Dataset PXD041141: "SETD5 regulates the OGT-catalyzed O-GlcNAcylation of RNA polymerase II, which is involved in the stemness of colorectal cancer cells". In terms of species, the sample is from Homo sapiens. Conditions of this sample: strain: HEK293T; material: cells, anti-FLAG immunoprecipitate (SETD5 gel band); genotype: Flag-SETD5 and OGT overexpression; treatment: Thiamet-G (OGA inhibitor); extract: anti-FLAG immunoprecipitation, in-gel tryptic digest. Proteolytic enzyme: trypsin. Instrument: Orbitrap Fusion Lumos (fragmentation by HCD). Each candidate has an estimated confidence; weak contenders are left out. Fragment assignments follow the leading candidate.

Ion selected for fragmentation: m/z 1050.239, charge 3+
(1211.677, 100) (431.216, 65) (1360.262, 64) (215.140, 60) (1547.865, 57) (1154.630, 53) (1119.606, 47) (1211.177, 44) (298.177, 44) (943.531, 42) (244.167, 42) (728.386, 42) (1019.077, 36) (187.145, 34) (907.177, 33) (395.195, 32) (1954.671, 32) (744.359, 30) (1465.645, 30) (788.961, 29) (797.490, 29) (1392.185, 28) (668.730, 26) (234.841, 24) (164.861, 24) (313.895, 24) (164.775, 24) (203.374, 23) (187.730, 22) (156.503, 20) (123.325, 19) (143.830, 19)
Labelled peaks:
* 244.167 = y2 +PK
* 943.531 = y8
* 1547.865 = y14
* 1154.630 = y21++
* 1211.177 = y22++ +L
* 215.140 = b2 +IT
* 431.216 = b4 +TD
* 728.386 = b7 +PTV
* 298.177 = b3-H2O
* 187.145 = a2
* 1211.677 = y22++ 13C
Possible identities: {"ITTDPTVLATTLNM[+15.9949]LPGLIHSPLIC[+71.0371]TTPK": "35%", "another sequence or form": "65%"}
Observed mass: 3147.695 Da